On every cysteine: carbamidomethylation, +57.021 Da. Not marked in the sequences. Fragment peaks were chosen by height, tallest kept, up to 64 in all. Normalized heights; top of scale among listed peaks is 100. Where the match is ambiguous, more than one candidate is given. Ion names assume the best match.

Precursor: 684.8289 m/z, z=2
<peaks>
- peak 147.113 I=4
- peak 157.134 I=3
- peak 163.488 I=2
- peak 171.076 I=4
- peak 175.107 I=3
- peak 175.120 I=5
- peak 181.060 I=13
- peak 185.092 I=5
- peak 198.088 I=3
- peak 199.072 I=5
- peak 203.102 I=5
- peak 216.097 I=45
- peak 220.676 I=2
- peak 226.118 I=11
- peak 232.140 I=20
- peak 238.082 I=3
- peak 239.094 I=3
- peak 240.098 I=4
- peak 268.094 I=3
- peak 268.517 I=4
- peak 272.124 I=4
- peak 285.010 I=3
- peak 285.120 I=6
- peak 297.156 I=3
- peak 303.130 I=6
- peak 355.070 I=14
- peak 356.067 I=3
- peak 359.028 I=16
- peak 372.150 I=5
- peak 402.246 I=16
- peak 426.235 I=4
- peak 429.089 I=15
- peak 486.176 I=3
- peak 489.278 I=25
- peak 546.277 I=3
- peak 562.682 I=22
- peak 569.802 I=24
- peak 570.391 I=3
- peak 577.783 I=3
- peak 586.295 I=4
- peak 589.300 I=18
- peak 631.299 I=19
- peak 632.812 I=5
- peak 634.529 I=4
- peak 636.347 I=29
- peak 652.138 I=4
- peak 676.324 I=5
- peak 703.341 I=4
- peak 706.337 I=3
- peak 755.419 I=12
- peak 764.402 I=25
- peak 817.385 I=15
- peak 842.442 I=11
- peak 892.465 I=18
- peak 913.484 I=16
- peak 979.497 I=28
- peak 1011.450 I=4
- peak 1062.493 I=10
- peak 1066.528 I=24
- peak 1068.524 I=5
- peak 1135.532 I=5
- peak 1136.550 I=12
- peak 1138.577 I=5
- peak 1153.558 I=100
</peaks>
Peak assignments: y11 (1153.558); b2 (216.097); y6 (636.347); y9 (979.497); y5 (489.278); y7 (764.402); y10 (1066.528); y2 (232.140); y8 (892.465); y4 (402.246); b3 (303.130); b3-H2O (285.120); b2-NH3 (199.072); y1 (175.120); b4-H2O (372.150); b2-H2O (198.088)
Best candidate: SQSSSQQFSGIGR
Assignment confidence: 0.99
Modifications: none
Calculated mass: 1367.6430 Da
Mass error: +0.2 ppm
Explained intensity: 51%
Order not fixed by the main ion series: S1-Q2, G10-I11

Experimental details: The sample was prepared from Homo sapiens. The sample: strain: NB4; material: cells; medium: RPMI-1640; method: label-free nanoLC-MS/MS, Q Exactive, Top10 HCD. Precursors were fragmented using HCD.